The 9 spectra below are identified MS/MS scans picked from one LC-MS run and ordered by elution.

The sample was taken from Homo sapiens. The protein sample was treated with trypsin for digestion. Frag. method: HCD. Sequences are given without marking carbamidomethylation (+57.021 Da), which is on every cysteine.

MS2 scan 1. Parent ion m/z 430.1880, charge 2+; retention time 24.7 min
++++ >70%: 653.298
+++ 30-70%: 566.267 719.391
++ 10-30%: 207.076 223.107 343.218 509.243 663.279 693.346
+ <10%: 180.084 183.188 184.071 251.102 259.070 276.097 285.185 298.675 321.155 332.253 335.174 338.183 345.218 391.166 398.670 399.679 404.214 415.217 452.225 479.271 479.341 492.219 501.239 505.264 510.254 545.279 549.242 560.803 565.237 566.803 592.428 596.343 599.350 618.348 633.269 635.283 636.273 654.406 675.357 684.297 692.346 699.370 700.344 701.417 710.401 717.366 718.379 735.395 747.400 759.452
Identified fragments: y2 338.183, y3 452.225, y4 509.243, y5 566.267, y6 653.298, b1 207.076, y2-17 321.155, y4-17 492.219, y5-17 549.242, y6-18 635.283, y6-17 636.273, b2-18 276.097
Peptide matches:
1. (+43.01)-YSGGNYR: 99%

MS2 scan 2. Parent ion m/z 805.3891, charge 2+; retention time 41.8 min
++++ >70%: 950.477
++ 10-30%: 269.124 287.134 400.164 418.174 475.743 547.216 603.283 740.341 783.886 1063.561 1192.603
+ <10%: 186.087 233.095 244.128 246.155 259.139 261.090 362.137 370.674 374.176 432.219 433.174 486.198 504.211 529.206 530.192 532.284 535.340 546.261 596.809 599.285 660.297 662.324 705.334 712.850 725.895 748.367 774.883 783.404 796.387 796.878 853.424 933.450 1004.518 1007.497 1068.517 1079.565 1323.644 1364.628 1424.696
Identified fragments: y2 246.155, y4 432.219, y5 546.261, y6 603.283, y7 740.341, y7(2+) 370.674, y8 853.424, y9 950.477, y9(2+) 475.743, y10 1063.561, y10(2+) 532.284, y11 1192.603, y11(2+) 596.809, y12 1323.644, y12(2+) 662.324, y13 1424.696, y13(2+) 712.850, y14(2+) 748.367, b2 186.087, b3 287.134, b4 418.174, b5 547.216, b6 660.297, b9 1007.497, b13 1364.628, y9-17 933.450, b3-18 269.124, b4-18 400.164, b5-18 529.206, a3 259.139, p-18(2+) 796.387, p-17(2+) 796.878, internal TM 233.095, internal ME 261.090, internal TME 362.137, internal MEI 374.176, internal ATME 433.174
Peptide matches:
1. (+43.01)-AATMEIPIHGNGEAR: 99%

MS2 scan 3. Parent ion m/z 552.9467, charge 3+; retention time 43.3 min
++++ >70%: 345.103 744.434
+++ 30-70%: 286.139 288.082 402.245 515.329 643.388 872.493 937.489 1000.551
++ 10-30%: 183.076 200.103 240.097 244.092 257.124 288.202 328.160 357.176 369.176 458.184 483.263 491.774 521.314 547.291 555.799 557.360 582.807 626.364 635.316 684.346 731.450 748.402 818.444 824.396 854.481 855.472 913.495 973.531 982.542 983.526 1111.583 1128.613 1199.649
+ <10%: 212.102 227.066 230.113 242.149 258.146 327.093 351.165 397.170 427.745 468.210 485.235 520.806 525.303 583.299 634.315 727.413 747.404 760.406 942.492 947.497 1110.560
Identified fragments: y2 288.202, y3 402.245, y4 515.329, y5 643.388, y6 744.434, y7 872.493, y8 1000.551, y9 1128.613, y10 1199.649, b2 288.082, b3 345.103, b4 458.184, y5-17 626.364, y6-17 727.413, y7-18 854.481, y7-17 855.472, y7-18(2+) 427.745, y8-18 982.542, y8-17 983.526, y8-18(2+) 491.774, y9-17 1111.583, y9-18(2+) 555.799, b3-18 327.093, internal AQ 200.103, internal QT-18 212.102, internal QT 230.113, internal QL 242.149, internal QQ 257.124, internal DGL 286.139, internal AQQ 328.160, internal DGLA 357.176
Peptide matches:
1. (+43.01)-EDGLAQQQTQLNLR: 99%

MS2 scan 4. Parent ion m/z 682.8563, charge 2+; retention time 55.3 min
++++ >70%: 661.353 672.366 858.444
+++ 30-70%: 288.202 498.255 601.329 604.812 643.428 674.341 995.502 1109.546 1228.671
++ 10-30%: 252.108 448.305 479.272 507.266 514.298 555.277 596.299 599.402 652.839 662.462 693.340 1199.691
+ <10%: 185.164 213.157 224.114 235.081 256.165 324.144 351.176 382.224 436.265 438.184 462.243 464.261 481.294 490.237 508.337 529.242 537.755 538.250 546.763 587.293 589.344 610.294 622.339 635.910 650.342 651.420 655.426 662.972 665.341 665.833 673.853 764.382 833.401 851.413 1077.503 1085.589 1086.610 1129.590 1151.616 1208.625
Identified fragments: y2 288.202, y4 514.298, y5 601.329, y6 672.366, y7 858.444, y8 995.502, y8(2+) 498.255, y9 1109.546, y9(2+) 555.277, y10 1208.625, y10(2+) 604.812, b2 256.165, b4 507.266, b5 693.340, b6 764.382, b7 851.413, b9 1077.503, y9-17(2+) 546.763, y10-17(2+) 596.299, b4-17 490.237, b7-18 833.401, a4 479.272, p-18(2+) 673.853, p-17(2+) 674.341, internal NH-28 224.114, internal NH 252.108, internal HW 324.144, internal VNH 351.176, internal NHW 438.184
Peptide matches:
1. (+43.01)-IVNHWASPELR: 99%

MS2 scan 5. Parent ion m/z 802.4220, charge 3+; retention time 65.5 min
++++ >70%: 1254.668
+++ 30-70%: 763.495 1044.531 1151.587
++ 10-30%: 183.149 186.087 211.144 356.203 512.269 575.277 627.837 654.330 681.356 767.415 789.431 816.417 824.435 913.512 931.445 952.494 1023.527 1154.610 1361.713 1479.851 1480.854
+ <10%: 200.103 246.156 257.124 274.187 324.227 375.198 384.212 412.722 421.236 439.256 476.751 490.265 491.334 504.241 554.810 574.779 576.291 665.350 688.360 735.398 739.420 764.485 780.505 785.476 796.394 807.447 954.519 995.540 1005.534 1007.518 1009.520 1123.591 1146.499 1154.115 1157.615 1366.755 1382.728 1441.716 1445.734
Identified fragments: y2 246.156, y3 375.198, y4 504.241, y5 575.277, y6 688.360, y7 816.417, y8 931.445, y9 1044.531, y10 1157.615, y11 1254.668, y11(2+) 627.837, y12 1382.728, b2 200.103, b3 356.203, b6 654.330, b7 767.415, b7(2+) 384.212, b8 824.435, b8(2+) 412.722, b9 952.494, b9(2+) 476.751, b10 1023.527, b10(2+) 512.269, b11 1151.587, b19-17(2+) 1007.518, a7 739.420, a10 995.540, a11 1123.591, internal PI-28 183.149, internal GQ 186.087, internal PI 211.144, internal GQA 257.124, internal PII 324.227, internal PIID 439.256
Peptide matches:
1. (+43.01)-VGRPSNIGQAQPIIDQLAEEAR: 99%

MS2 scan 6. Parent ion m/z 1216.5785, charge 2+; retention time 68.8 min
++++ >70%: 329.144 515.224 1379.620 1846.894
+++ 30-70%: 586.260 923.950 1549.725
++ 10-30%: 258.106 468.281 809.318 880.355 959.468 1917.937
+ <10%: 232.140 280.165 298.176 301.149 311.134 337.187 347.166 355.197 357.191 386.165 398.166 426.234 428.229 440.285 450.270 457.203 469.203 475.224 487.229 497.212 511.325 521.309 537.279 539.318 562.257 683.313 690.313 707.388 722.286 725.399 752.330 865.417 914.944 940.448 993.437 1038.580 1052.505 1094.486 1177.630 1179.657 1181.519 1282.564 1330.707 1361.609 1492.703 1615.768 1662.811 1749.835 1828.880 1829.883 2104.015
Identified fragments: y2 232.140, y3 347.166, y4 475.224, y5 562.257, y6 722.286, y7 809.318, y8 880.355, y9 993.437, y10 1094.486, y11 1181.519, y12 1282.564, y13 1379.620, y13(2+) 690.313, y14 1492.703, y15 1549.725, y16 1662.811, y17 1749.835, y18 1846.894, y18(2+) 923.950, y19 1917.937, y19(2+) 959.468, y20 2104.015, y20(2+) 1052.505, b2 258.106, b3 329.144, b4 515.224, b5 586.260, b6 683.313, b9 940.448, y13-18 1361.609, y18-18 1828.880, y18-18(2+) 914.944, b3-18 311.134, b4-18 497.212, b7-18 752.330, b8-18 865.417, a3 301.149, a4 487.229, internal PSI-18 280.165, internal PSI 298.176, internal PSIG 355.197, internal VAW 357.191, internal VAWA 428.229, internal PSIGL 468.281, y18-18 isotope 1829.883
Peptide matches:
1. (+43.01)-DVAWAPSIGLPTSTIASCSQDGR: 99%

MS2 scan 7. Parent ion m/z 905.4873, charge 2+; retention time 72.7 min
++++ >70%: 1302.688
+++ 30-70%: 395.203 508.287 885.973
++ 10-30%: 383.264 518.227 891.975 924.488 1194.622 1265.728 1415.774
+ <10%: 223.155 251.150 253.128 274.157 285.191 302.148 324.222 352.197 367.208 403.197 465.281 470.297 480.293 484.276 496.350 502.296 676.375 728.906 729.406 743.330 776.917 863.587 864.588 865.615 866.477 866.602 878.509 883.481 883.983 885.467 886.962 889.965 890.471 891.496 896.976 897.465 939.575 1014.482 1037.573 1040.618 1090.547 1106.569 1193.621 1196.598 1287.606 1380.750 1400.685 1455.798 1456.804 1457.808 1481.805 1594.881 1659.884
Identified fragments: y4 502.296, y10 1106.569, y12 1302.688, y13 1415.774, y14(2+) 776.917, b3 395.203, b4 508.287, a3 367.208, a4 480.293, p-17(2+) 896.976
Peptide matches:
1. (+43.01)-TLHLPVSTTLSDVLDR: 90%

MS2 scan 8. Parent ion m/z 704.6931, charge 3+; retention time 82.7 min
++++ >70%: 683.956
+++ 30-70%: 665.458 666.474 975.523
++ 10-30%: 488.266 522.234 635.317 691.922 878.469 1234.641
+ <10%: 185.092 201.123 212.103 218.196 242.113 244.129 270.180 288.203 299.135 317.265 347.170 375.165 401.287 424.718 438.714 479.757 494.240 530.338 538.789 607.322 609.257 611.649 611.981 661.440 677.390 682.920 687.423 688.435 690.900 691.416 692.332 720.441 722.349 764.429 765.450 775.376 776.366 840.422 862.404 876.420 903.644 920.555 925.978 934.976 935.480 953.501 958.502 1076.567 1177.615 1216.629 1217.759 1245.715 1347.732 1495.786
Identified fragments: y2 288.203, y3 401.287, y5 677.390, y6 764.429, y7 878.469, y8 975.523, y8(2+) 488.266, y9 1076.567, y9(2+) 538.789, y10 1177.615, y11 1234.641, y12 1347.732, y17(2+) 934.976, b2 244.129, y8-17 958.502, y8-17(2+) 479.757, y11-18 1216.629, y17-18(2+) 925.978, internal PGG 212.103, internal SPG 242.113, internal PNS 299.135, internal PGGY 375.165, internal PGGYF 522.234, internal PGGYFI 635.317, y17(2+) isotope 935.480
Peptide matches:
1. (+43.01)-LSPGGYFIGTTPNSFELIR: 99%

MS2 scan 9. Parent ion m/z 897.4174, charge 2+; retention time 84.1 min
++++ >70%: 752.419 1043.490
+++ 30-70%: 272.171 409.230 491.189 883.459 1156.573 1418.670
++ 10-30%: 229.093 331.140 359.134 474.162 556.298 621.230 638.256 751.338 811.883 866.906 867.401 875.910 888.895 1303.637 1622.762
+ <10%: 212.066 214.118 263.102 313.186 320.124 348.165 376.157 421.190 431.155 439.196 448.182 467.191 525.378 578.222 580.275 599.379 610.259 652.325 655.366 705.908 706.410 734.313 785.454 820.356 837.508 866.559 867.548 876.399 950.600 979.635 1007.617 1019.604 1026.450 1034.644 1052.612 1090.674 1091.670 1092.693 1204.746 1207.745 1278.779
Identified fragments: y2 272.171, y3 409.230, y4 556.298, y5 655.366, y6 752.419, y7 883.459, y8 1043.490, y9 1156.573, y10 1303.637, y10(2+) 652.325, y11 1418.670, y13 1622.762, y13(2+) 811.883, b2 229.093, b3 376.157, b4 491.189, b5 638.256, b6 751.338, b2-17 212.066, b3-17 359.134, b4-17 474.162, b5-17 621.230, b6-17 734.313, a3 348.165, a5 610.259, p-17(2+) 888.895, internal FD 263.102, internal GFD 320.124, internal FLC 421.190, internal GFDF 467.191
Peptide matches:
1. (+43.01)-QGFDFLCMPVFHPR: 99%